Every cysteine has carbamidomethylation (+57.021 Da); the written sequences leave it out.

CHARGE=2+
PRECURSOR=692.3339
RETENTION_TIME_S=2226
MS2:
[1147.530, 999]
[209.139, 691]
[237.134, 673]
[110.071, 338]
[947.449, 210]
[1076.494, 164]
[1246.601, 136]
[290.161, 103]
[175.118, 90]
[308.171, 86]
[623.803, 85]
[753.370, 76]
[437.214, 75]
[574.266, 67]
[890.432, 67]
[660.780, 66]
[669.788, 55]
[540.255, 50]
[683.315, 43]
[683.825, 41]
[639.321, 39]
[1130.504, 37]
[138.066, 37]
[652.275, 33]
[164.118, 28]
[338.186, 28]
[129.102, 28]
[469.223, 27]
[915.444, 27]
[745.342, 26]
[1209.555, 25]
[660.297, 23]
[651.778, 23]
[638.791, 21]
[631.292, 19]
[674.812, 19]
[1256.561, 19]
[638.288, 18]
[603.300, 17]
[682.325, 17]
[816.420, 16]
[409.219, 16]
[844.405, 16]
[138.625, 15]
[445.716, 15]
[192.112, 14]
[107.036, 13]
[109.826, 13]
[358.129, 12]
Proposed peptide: HVAEGHNVAMYR (99%)
Monoisotopic mass: 1382.6514 Da
Error: +1.4 ppm
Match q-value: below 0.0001
Precursor neutral mass: 1382.653 Da
Order not fixed by the main ion series: none
Identified fragments:
* 175.118 = y1+
* 338.186 = y2+
* 469.223 = y3+
* 540.255 = y4+
* 639.321 = y5+
* 753.370 = y6+
* 890.432 = y7+
* 445.716 = y7++
* 947.449 = y8+
* 1076.494 = y9+
* 1147.530 = y10+
* 574.266 = y10++
* 1246.601 = y11+
* 623.803 = y11++
* 237.134 = b2+
* 308.171 = b3+
* 437.214 = b4+
* 631.292 = b6+
* 745.342 = b7+
* 844.405 = b8+
* 915.444 = b9+
* 1209.555 = b11+
* 1130.504 = y10-NH3+
* 290.161 = b3-H2O+
* 209.139 = a2+
* 409.219 = a4+
* 603.300 = a6+
* 683.825 = precursor-NH3++
* 110.071 = imm. H

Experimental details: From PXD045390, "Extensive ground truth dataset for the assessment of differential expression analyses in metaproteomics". enzyme=trypsin. Recorded with HCD fragmentation (instrument: Orbitrap Exploris 480).